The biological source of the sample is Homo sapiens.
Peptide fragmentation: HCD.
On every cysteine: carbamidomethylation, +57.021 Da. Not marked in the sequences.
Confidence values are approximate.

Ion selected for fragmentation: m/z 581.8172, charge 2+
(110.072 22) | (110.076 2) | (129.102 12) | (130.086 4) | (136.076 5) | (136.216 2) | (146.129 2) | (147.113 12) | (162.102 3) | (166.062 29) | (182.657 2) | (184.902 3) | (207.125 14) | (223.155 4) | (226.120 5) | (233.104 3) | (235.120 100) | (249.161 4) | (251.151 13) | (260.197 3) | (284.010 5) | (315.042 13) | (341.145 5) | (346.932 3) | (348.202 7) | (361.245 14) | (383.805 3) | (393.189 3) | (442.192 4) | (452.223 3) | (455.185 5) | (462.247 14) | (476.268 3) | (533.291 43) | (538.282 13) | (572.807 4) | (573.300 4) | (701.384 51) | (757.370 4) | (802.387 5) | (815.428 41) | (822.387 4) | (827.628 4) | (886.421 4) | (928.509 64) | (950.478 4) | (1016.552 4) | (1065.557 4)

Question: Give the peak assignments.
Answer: y1 +K = 147.113 | y2 +L = 260.197 | y3 +T = 361.245 | y4 +D = 476.268 | y6 +PQ = 701.384 | y7 +N = 815.428 | y8 +L = 928.509 | y9++ +H = 533.291 | b2 +PH = 235.120 | b3 +L = 348.202 | b4 +N = 462.247 | b7 +PQD = 802.387 | b8++ +T = 452.223 | y1-H2O = 129.102 | y1-NH3 = 130.086 | a2 = 207.125 | p-H2O++ = 572.807 | p-NH3++ = 573.300 | HL-CO internal = 223.155 | PQ internal = 226.120 | HL internal = 251.151 | PQD internal = 341.145 | PQDT internal = 442.192 | imm. H = 110.072

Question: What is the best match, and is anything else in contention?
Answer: PHLNPQDTLK - 99%

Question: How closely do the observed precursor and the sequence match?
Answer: Theory gives m/z 581.8144; the error is then +4.8 ppm.

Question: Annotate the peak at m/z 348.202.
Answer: m/z 348.202: b3, the first 3 residues (PHL), charge 1+.

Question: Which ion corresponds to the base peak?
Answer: m/z 235.120 = b2; the first 2 residues (PH), charge 1+.

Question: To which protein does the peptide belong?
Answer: Nuclear factor 1 B-type (NFIB, O00712), residues 391 to 400.